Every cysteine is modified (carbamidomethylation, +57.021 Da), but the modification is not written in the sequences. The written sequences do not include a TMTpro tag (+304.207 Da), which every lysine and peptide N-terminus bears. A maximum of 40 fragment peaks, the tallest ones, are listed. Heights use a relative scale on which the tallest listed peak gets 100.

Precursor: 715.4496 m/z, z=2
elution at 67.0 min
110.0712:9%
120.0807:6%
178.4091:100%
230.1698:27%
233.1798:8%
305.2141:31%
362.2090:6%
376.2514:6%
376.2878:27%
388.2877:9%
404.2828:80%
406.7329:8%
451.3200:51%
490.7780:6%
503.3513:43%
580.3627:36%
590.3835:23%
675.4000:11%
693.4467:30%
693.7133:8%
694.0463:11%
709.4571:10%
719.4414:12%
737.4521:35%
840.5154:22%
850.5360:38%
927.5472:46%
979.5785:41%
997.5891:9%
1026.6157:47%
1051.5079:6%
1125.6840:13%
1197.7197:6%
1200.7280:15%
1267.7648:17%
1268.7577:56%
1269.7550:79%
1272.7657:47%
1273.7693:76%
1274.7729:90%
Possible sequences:
  VVSFLEK | high
Modified residues: only the fixed ones; Elemental formula: C55[13C]14H114N10[15N]4O17; Monoisotopic mass: 1428.8837 Da; Precursor error: +0.6 ppm; Share of listed intensity explained: 48%; Cleavages seen: 6 of 6; Precursor neutral mass: 1428.885 Da; Order taken from the database: none
Assigned peaks: 451.32: y1; 580.36: y2; 693.45: y3; 840.52: y4; 927.55: y5; 1026.62: y6; 404.28: b1; 503.35: b2; 590.38: b3; 737.45: b4; 850.54: b5; 979.58: b6; 719.44: b4-H2O; 376.29: a1; 709.46: a4; 120.08: immonium F; 305.21: whole tag

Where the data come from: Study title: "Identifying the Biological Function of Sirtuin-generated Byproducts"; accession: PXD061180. The material is from Homo sapiens. Conditions of this sample: strain: HCT116; material: cell lysate; extract: soluble fraction after 48-58 °C heat gradient; multiplexed treatments: water control, O-acetyl-ADP-ribose, ADP-ribose, nicotinamide, NAD, AMP (1 mM each). The digest was prepared with trypsin. Fragmentation: HCD; instrument: Orbitrap Fusion Lumos.